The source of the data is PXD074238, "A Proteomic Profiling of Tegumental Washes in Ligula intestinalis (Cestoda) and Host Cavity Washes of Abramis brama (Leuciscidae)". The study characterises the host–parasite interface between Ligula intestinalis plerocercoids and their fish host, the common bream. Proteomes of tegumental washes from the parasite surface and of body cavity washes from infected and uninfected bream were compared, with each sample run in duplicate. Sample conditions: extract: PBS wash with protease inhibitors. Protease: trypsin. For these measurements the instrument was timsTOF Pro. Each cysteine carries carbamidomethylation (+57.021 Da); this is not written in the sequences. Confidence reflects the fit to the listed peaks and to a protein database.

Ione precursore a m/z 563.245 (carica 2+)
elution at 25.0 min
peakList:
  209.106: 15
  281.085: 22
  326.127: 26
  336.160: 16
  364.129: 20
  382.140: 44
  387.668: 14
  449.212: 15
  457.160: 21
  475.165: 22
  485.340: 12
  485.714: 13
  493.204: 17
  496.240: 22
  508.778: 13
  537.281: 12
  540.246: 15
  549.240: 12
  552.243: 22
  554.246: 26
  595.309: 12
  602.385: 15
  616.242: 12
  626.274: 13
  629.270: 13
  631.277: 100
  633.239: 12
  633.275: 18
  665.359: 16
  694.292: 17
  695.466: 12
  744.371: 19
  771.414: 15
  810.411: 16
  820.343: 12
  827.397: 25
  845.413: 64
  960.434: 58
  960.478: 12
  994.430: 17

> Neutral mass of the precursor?
1124.475 Da; that is (m/z − 1.00728) times 2.

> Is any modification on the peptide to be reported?
Yes, namely formylation on the N-terminus.

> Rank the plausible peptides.
[+27.9949]-HDTLGHMMR
ID confidence: 0.85

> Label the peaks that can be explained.
631.277 (y5), 845.413 (y7), 960.434 (y8), 382.140 (b3), 326.127 (internal-GHM), 554.246 (precursor-18^2+), 827.397 (y7-18), 552.243 (b5), 281.085 (b2), 364.129 (b3-18), 744.371 (y6), 820.343 (b7)